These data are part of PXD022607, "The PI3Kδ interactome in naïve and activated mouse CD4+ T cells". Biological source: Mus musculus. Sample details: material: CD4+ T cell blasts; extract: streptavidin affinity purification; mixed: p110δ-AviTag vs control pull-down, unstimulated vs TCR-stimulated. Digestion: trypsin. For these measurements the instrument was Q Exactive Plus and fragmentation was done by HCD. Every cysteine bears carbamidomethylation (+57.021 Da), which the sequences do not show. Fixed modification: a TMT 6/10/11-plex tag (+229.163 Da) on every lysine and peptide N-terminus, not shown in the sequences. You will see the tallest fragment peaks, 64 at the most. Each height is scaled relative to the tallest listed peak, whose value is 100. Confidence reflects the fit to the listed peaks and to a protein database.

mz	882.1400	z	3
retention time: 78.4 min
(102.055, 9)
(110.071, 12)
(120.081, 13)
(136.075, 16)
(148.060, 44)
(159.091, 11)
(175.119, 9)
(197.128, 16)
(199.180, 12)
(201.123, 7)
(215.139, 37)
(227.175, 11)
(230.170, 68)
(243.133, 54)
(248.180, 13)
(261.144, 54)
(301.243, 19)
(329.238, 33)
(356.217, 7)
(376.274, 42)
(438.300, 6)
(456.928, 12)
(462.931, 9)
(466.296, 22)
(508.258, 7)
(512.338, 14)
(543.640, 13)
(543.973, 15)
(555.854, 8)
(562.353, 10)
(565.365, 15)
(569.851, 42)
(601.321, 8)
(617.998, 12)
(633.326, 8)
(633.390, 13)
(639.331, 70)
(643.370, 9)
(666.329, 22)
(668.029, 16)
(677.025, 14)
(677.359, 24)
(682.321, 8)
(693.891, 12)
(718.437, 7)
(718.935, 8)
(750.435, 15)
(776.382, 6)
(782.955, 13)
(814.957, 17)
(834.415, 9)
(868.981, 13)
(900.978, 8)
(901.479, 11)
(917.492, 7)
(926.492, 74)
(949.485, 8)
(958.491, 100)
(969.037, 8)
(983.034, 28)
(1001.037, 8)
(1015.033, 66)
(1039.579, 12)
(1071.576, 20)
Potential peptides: {"VHVTKDM[Oxidation]TLEGDDLILEIE": "99%"}
Modifications: oxidation on M7
Error: -3.8 ppm
Neutral mass: 2643.398 Da
Matched peaks: 958.49 = b13 2+ | 230.17 = whole tag | 1015.03 = b14 2+ | 243.13 = y2-H2O | 261.14 = y2 | 148.06 = y1 | 569.85 = b6 2+ | 215.14 = int. TL | 329.24 = b1 | 466.30 = b2 | 1071.58 = b15 2+ | 301.24 = a1 | 814.96 = b10 2+ | 197.13 = int. TL-H2O | 750.44 = b9 2+ | 565.37 = b3 | 512.34 = b5 2+ | 199.18 = int. LI-CO | 110.07 = imm. H | 693.89 = b8 2+ | 901.48 = b12 2+ isotope | 227.18 = int. LI | 102.06 = imm. E | 643.37 = b7 2+ | 900.98 = b12 2+ | 949.49 = b13-H2O 2+ | 356.22 = int. ILE | 201.12 = int. VT | 438.30 = a2